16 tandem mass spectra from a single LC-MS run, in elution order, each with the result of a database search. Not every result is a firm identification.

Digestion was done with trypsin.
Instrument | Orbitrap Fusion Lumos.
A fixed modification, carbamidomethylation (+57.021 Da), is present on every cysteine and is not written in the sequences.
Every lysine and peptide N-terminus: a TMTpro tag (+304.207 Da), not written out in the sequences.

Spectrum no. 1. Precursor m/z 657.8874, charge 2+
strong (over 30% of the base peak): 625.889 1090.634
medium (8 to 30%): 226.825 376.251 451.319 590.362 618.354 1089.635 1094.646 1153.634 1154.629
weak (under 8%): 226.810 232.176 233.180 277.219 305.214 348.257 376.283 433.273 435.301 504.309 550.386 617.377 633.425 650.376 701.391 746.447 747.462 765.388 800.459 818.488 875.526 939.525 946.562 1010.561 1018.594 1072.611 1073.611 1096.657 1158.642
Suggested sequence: AGANM(+15.99)VK
Certainty: confident, 99%
Other contenders: none close
Calculated mass: 1313.7623 Da
Matched intensity: 50%
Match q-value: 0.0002
Fragment annotation:
| m/z | ion |
|---|---|
| 451.319 | y(1) +K |
| 550.386 | y(2) +V |
| 939.525 | y(6) |
| 376.251 | b(1) +A |
| 433.273 | b(2) +G |
| 504.309 | b(3) +A |
| 618.354 | b(4) +N |
| 765.388 | b(5) +M(+15.99) |
| 633.425 | y(3)-64 |
| 875.526 | y(6)-64 |
| 701.391 | b(5)-64 |
| 800.459 | b(6)-64 |
| 348.257 | a(1) |
| 590.362 | a(4) |
| 625.889 | parent-64^2 |
| 305.214 | intact tag |

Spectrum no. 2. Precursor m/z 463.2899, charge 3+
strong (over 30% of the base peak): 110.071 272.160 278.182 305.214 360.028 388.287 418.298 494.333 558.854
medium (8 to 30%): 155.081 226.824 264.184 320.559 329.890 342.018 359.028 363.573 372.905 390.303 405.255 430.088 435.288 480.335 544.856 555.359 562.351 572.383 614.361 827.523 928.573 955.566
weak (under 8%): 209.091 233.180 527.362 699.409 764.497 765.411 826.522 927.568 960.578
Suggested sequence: LHKEPGV
Certainty: leaning, 80%
Other contenders: none close
Fragment annotation:
| m/z | ion |
|---|---|
| 272.160 | y(3) +PGV |
| 418.298 | b(1) +L |
| 555.359 | b(2) +H |
| 278.182 | b(2)^2 |
| 494.333 | b(3)^2 +K |
| 558.854 | b(4)^2 +E |
| 390.303 | a(1) |
| 527.362 | a(2) |
| 155.081 | internal PG |
| 562.351 | internal KE |
| 699.409 | internal HKE |
| 110.071 | imm. H |
| 305.214 | intact tag |

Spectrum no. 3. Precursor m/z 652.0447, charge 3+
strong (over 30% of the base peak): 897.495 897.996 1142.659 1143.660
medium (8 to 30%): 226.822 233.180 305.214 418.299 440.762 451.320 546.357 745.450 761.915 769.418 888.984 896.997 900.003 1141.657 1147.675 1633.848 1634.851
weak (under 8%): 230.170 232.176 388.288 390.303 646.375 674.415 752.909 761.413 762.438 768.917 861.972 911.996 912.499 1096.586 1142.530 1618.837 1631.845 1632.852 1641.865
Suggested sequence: LQQALSETGRDK
Certainty: confident, 99%
Other contenders: none close
Calculated mass: 1953.1140 Da
Matched intensity: 20%
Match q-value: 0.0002
Fragment annotation:
| m/z | ion |
|---|---|
| 451.320 | y(1) +K |
| 440.762 | y(5)^2 |
| 1096.586 | y(7) +SE |
| 768.917 | y(11)^2 |
| 418.299 | b(1) +L |
| 546.357 | b(2) +Q |
| 674.415 | b(3) +Q |
| 745.450 | b(4) +A |
| 762.438 | y(4)-17 |
| 390.303 | a(1) |
| 646.375 | parent-17^3 |
| 305.214 | intact tag |
| 769.418 | y(11)^2 M+1 |

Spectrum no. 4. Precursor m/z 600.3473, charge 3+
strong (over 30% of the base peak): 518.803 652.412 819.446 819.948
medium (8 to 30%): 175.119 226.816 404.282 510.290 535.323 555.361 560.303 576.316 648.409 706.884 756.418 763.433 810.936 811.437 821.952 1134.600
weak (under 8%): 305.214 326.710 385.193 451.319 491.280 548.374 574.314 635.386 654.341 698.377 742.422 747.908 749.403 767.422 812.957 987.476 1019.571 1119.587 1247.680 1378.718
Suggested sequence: VMIDNNRPPAVLR
Certainty: confident, 99%
Other contenders: none close
Calculated mass: 1798.0208 Da
Matched intensity: 63%
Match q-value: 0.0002
Fragment annotation:
| m/z | ion |
|---|---|
| 175.119 | y(1) +R |
| 555.361 | y(5) |
| 652.412 | y(6) +P |
| 326.710 | y(6)^2 |
| 518.803 | y(9)^2 +NNR |
| 576.316 | y(10)^2 +D |
| 698.377 | y(12)^2 +MI |
| 404.282 | b(1) +V |
| 535.323 | b(2) +M |
| 648.409 | b(3) +I |
| 763.433 | b(4) +D |
| 574.314 | b(7)^2 +NNR |
| 706.884 | b(10)^2 +PPA |
| 756.418 | b(11)^2 +V |
| 812.957 | b(12)^2 +L |
| 635.386 | y(6)-17 |
| 1019.571 | y(9)-17 |
| 510.290 | y(9)-17^2 |
| 1134.600 | y(10)-17 |
| 1247.680 | y(11)-17 |
| 1378.718 | y(12)-17 |
| 747.908 | b(11)-17^2 |
| 385.193 | internal NNR |
| 305.214 | intact tag |

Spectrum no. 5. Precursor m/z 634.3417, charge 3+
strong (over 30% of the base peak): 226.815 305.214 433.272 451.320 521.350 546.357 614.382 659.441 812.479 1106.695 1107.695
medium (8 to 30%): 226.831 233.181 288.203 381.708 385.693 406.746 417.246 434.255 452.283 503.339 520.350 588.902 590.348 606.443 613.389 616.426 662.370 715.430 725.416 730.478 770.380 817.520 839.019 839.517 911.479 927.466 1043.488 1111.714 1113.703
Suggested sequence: QLIAQSWHTDEIR
Certainty: confident, 99%
Other contenders: none close
Calculated mass: 1900.0128 Da
Matched intensity: 27%
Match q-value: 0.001
Fragment annotation:
| m/z | ion |
|---|---|
| 288.203 | y(2) +IR |
| 417.246 | y(3) +E |
| 770.380 | y(6) +HTD |
| 385.693 | y(6)^2 |
| 1043.488 | y(8) +SW |
| 433.272 | b(1) +Q |
| 546.357 | b(2) +L |
| 659.441 | b(3) +I |
| 730.478 | b(4) +A |
| 305.214 | intact tag |

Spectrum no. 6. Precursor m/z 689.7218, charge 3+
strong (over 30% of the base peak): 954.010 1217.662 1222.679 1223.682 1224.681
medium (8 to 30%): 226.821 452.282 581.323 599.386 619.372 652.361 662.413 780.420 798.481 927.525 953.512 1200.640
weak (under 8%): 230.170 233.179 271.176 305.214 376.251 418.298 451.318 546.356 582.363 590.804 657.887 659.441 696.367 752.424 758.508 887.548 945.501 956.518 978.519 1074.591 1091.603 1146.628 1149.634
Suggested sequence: AAVLVEVNRDYVTASR
Certainty: fairly confident, 90%
Other contenders: none close
Calculated mass: 2066.1445 Da
Matched intensity: 7%
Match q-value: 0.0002
Fragment annotation:
| m/z | ion |
|---|---|
| 696.367 | y(6) |
| 590.804 | y(10)^2 |
| 376.251 | b(1) +A |
| 546.356 | b(3) +AV |
| 659.441 | b(4) +L |
| 758.508 | b(5) +V |
| 887.548 | b(6) +E |
| 305.214 | intact tag |
Looks chimeric with: FEAQPTLLR (2+), giving b(2) 581.323, y(5) 599.386, b(3) 652.361, b(4) 780.420, y(7) 798.481, y(8) 927.525, b(6) 978.519, b(7) 1091.603

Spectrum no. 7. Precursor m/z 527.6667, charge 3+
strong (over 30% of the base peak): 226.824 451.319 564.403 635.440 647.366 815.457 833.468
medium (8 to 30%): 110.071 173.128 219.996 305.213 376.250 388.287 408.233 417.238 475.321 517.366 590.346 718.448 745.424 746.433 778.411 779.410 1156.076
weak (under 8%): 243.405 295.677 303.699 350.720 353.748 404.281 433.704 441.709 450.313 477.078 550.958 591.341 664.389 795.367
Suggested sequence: AVDGVSIAIK
Certainty: confident, 99%
Other contenders: none close
Calculated mass: 1579.9794 Da
Matched intensity: 60%
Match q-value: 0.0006
Fragment annotation:
| m/z | ion |
|---|---|
| 451.319 | y(1) +K |
| 564.403 | y(2) +I |
| 635.440 | y(3) +A |
| 376.250 | b(1) +A |
| 475.321 | b(2) +V |
| 590.346 | b(3) +D |
| 647.366 | b(4) +G |
| 746.433 | b(5) +V |
| 833.468 | b(6) +S |
| 815.457 | b(6)-18 |
| 305.213 | intact tag |

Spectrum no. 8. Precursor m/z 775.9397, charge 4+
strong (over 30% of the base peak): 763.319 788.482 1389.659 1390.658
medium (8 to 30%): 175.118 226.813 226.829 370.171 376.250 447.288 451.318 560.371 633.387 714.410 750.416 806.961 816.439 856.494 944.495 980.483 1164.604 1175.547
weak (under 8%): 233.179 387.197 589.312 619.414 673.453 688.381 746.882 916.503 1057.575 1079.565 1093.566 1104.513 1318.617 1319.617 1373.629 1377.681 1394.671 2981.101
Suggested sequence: EADKLGYNLVVLDSQNNPAK
Certainty: fairly confident, 90%
Other contenders: none close
Calculated mass: 3099.7386 Da
Matched intensity: 10%
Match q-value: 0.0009
Fragment annotation:
| m/z | ion |
|---|---|
| 451.318 | y(1) +K |
| 619.414 | y(3) +PA |
| 589.312 | y(8)^2 |
| 750.416 | b(8)^2 |
| 806.961 | b(9)^2 +L |
| 856.494 | b(10)^2 +V |

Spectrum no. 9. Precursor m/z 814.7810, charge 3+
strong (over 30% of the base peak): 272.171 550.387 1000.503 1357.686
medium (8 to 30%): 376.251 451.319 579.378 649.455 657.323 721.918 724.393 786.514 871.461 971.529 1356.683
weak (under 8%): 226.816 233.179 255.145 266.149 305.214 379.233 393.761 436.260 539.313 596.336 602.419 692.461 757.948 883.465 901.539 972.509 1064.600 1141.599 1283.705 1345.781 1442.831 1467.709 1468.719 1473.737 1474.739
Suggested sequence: AYGQFEPPALYDHVVK
Certainty: confident, 99%
Other contenders: none close
Calculated mass: 2441.3240 Da
Matched intensity: 53%
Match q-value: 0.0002
Fragment annotation:
| m/z | ion |
|---|---|
| 451.319 | y(1) +K |
| 550.387 | y(2) +V |
| 649.455 | y(3) +V |
| 786.514 | y(4) +H |
| 393.761 | y(4)^2 |
| 901.539 | y(5) +D |
| 1064.600 | y(6) +Y |
| 1345.781 | y(9) +PAL |
| 1442.831 | y(10) +P |
| 721.918 | y(10)^2 |
| 376.251 | b(1) +A |
| 539.313 | b(2) +Y |
| 596.336 | b(3) +G |
| 724.393 | b(4) +Q |
| 871.461 | b(5) +F |
| 1000.503 | b(6) +E |
| 972.509 | a(6) |
| 266.149 | internal PPA |
| 379.233 | internal PPAL |
| 657.323 | internal PPALYD |
| 305.214 | intact tag |

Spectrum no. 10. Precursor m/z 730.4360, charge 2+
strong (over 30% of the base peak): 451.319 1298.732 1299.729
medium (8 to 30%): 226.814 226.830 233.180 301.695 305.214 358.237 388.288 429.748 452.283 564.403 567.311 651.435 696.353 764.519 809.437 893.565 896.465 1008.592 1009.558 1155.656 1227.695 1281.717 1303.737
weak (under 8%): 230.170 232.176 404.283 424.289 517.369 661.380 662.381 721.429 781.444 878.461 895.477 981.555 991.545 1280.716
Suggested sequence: FDELSLK
Certainty: confident, 99%
Other contenders: none close
Calculated mass: 1458.8579 Da
Matched intensity: 46%
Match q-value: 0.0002
Fragment annotation:
| m/z | ion |
|---|---|
| 451.319 | y(1) +K |
| 564.403 | y(2) +L |
| 651.435 | y(3) +S |
| 764.519 | y(4) +L |
| 893.565 | y(5) +E |
| 1008.592 | y(6) +D |
| 452.283 | b(1) +F |
| 567.311 | b(2) +D |
| 696.353 | b(3) +E |
| 809.437 | b(4) +L |
| 896.465 | b(5) +S |
| 1009.558 | b(6) +L |
| 878.461 | b(5)-18 |
| 991.545 | b(6)-18 |
| 424.289 | a(1) |
| 781.444 | a(4) |
| 981.555 | a(6) |
| 721.429 | parent-18^2 |
| 305.214 | intact tag |

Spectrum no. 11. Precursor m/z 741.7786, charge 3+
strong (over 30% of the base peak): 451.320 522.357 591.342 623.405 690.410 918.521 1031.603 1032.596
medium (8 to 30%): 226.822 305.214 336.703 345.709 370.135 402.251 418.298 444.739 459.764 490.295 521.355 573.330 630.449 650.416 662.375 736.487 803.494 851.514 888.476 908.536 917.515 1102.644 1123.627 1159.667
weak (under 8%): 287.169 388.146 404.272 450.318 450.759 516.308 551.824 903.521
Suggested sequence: IIVVSDEVAADTVRK
Certainty: fairly confident, 90%
Other contenders: none close
Calculated mass: 2222.3131 Da
Matched intensity: 12%
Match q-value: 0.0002
Fragment annotation:
| m/z | ion |
|---|---|
| 451.320 | y(1) +K |
| 404.272 | y(4)^2 +TVR |
| 903.521 | y(14)^2 |
| 418.298 | b(1) +I |
| 630.449 | b(3) +IV |
| 305.214 | intact tag |
Looks chimeric with: GQTVLDLAGGTGDLTAK (3+), giving b(2) 490.295, y(2) 522.357, b(3) 591.342, y(3) 623.405, b(4) 690.410, y(4) 736.487, b(5) 803.494, y(5) 851.514, y(6) 908.536, b(6) 918.521, b(7) 1031.603, b(8) 1102.644, y(9) 1123.627, b(9) 1159.667

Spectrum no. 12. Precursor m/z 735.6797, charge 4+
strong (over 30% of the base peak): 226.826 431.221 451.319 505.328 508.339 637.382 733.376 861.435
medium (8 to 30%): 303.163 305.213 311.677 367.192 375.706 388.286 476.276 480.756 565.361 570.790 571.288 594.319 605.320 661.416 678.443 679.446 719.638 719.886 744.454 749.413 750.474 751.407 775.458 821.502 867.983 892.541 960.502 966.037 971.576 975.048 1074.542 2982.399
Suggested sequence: GNEQQVNLDKLTVAALEGK
Certainty: confident, 99%
Other contenders: none close
Calculated mass: 2938.6909 Da
Matched intensity: 49%
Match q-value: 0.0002
Fragment annotation:
| m/z | ion |
|---|---|
| 451.319 | y(1) +K |
| 508.339 | y(2) +G |
| 637.382 | y(3) +E |
| 821.502 | y(5) +AL |
| 892.541 | y(6) +A |
| 476.276 | b(2) +GN |
| 605.320 | b(3) +E |
| 733.376 | b(4) +Q |
| 861.435 | b(5) +Q |
| 960.502 | b(6) +V |
| 1074.542 | b(7) +N |
| 867.983 | b(10)^2 +LDK |
| 975.048 | b(12)^2 +LT |
| 966.037 | b(12)-18^2 |
| 661.416 | internal LDK |
| 775.458 | internal NLDK |
| 305.213 | intact tag |

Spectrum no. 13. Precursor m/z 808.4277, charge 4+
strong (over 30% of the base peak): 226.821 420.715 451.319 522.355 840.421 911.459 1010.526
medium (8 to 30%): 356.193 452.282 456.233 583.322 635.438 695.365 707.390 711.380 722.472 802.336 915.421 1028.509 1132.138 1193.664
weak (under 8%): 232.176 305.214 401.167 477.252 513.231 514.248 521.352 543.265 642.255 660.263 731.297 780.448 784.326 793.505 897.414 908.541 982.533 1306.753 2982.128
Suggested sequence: FMQEAVPEGTGAM(+15.99)AAIIGLDDASIAK
Certainty: confident, 99%
Other contenders: none close
Calculated mass: 3229.6860 Da
Matched intensity: 64%
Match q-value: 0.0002
Fragment annotation:
| m/z | ion |
|---|---|
| 451.319 | y(1) +K |
| 522.355 | y(2) +A |
| 635.438 | y(3) +I |
| 722.472 | y(4) +S |
| 793.505 | y(5) +A |
| 908.541 | y(6) +D |
| 1193.664 | y(9) +GLD |
| 1306.753 | y(10) +I |
| 452.282 | b(1) +F |
| 583.322 | b(2) +M |
| 711.380 | b(3) +Q |
| 840.421 | b(4) +E |
| 911.459 | b(5) +A |
| 1010.526 | b(6) +V |
| 982.533 | a(6) |
| 401.167 | internal GLDD |
| 513.231 | internal PEGTGA |
| 305.214 | intact tag |

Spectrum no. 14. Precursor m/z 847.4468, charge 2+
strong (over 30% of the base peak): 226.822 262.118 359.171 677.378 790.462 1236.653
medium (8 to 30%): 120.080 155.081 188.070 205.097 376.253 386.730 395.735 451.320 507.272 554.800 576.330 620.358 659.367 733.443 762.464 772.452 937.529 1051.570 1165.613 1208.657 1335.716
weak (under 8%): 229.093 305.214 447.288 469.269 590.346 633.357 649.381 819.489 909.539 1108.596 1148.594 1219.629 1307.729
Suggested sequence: AAETIFNGGAVPGW
Certainty: confident, 99%
Other contenders: none close
Calculated mass: 1692.8796 Da
Matched intensity: 73%
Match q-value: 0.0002
Fragment annotation:
| m/z | ion |
|---|---|
| 205.097 | y(1) +W |
| 262.118 | y(2) +G |
| 359.171 | y(3) +P |
| 376.253 | b(1) +A |
| 447.288 | b(2) +A |
| 576.330 | b(3) +E |
| 677.378 | b(4) +T |
| 790.462 | b(5) +I |
| 937.529 | b(6) +F |
| 1051.570 | b(7) +N |
| 1108.596 | b(8) +G |
| 1165.613 | b(9) +G |
| 1236.653 | b(10) +A |
| 1335.716 | b(11) +V |
| 659.367 | b(4)-18 |
| 772.452 | b(5)-18 |
| 1148.594 | b(9)-17 |
| 1219.629 | b(10)-17 |
| 649.381 | a(4) |
| 762.464 | a(5) |
| 909.539 | a(6) |
| 1208.657 | a(10) |
| 1307.729 | a(11) |
| 155.081 | internal PG |
| 229.093 | internal NGG |
| 120.080 | imm. F |
| 305.214 | intact tag |

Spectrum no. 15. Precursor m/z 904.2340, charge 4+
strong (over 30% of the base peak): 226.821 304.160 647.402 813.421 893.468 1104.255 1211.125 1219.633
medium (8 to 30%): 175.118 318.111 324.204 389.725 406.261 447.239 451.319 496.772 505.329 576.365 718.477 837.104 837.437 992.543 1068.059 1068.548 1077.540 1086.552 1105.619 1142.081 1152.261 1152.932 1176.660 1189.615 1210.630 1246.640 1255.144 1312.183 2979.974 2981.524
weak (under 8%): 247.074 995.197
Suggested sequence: TVAAMDVLAPGIGEIIGGSQREERLDVLDER
Certainty: fairly confident, 90%
Other contenders: none close
Calculated mass: 3612.9106 Da
Matched intensity: 64%
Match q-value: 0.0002
Fragment annotation:
| m/z | ion |
|---|---|
| 175.118 | y(1) +R |
| 304.160 | y(2) +E |
| 1219.633 | y(22)^2 |
| 813.421 | y(22)^3 |
| 1255.144 | y(23)^2 +A |
| 837.104 | y(23)^3 |
| 406.261 | b(1) +T |
| 505.329 | b(2) +V |
| 576.365 | b(3) +A |
| 647.402 | b(4) +A |
| 893.468 | b(6) +MD |
| 992.543 | b(7) +V |
| 1105.619 | b(8) +L |
| 1176.660 | b(9) +A |
| 995.197 | b(26)^3 |
| 1104.255 | b(29)^3 +VLD |
| 1077.540 | y(19)-17^2 |
| 1210.630 | y(22)-18^2 |
| 1211.125 | y(22)-17^2 |
| 1246.640 | y(23)-17^2 |
| 247.074 | internal MD |
| 318.111 | internal AMD |
| 837.437 | y(23)^3 M+1 |

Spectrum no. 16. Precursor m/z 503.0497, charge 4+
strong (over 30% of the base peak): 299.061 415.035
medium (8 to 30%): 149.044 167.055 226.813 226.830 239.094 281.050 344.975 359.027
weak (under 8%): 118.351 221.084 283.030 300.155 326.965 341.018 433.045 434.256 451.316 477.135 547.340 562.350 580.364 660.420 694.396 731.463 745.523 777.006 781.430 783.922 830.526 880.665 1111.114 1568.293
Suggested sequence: EILAVVEAVSNEK
Certainty: fairly confident, 90%
Other contenders: none close
Calculated mass: 2008.1702 Da
Matched intensity: 9%
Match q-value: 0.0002
Fragment annotation:
| m/z | ion |
|---|---|
| 451.316 | y(1) +K |
| 580.364 | y(2) +E |
| 694.396 | y(3) +N |
| 781.430 | y(4) +S |
| 434.256 | b(1) +E |
| 547.340 | b(2) +I |
| 660.420 | b(3) +L |
| 731.463 | b(4) +A |
| 830.526 | b(5) +V |
| 562.350 | y(2)-18 |